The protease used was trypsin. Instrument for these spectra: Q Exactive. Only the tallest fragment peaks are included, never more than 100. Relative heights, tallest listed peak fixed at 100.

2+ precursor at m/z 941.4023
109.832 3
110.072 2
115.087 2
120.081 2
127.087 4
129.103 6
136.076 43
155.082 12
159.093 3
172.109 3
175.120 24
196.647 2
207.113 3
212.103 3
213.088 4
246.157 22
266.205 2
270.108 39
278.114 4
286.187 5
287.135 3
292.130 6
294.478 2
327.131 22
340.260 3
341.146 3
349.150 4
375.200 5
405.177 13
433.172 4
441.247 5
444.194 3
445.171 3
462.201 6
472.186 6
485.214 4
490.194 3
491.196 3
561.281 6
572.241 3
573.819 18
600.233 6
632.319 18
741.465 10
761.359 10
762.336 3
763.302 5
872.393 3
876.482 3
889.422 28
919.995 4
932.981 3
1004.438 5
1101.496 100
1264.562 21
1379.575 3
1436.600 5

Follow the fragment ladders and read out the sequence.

The 2+ precursor ion, m/z 941.4023, has neutral mass 1880.790 Da.

The y series goes from the C-terminus, and its starting value is water plus a proton (19.018):
y1 175.120: +156.102 = R
y2 246.157: +71.037 = A
y3 375.200: +129.043 = E
y4 561.281: +186.081 = W
y5 632.319: +71.038 = A
y6 761.359: +129.040 = E
y7 889.422: +128.063 = Q
y8 1004.438: +115.016 = D
y9 1101.496: +97.058 = P
y10 1264.562: +163.066 = Y
y11 1379.575: +115.013 = D
y12 1436.600: +57.025 = G
Remaining mass between the last y ion and MH+: 445.20 = an unresolved gap

In the b series, reading runs from the N-terminus and begins at a proton (1.007):
b? 292.130: +291.123 = a gap, perhaps Q + Y
b? 349.150: +57.020 = G

From b 349.150, y 1436.600 and the neutral mass: 97.05 = P

Sequence with mass gaps: {291.123}GPGDYPDQEAWEAR.

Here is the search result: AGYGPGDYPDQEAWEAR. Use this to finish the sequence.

Gap 291.123 -> AGY (291.122)
Total: 1880.797 Da calculated, 1880.790 Da from the precursor.

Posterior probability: 99%
Fragment annotation:
mz,ion
127.087,int GP-CO
136.076,imm. Y
155.082,int GP
159.093,imm. W
175.120,y(1)
212.103,int GPG
213.088,int PD
246.157,y(2)
270.108,int PGD
278.114,int GYG
292.130,b(3)
327.131,int GPGD
341.146,int PDQ
349.150,b(4)
375.200,y(3)
433.172,int PGDY
485.214,b(6)-H2O
561.281,y(4)
600.233,b(7)-H2O
632.319,y(5)
761.359,y(6)
763.302,b(8)-H2O
872.393,y(7)-NH3
889.422,y(7)
1004.438,y(8)
1101.496,y(9)
1264.562,y(10)
1379.575,y(11)
1436.600,y(12)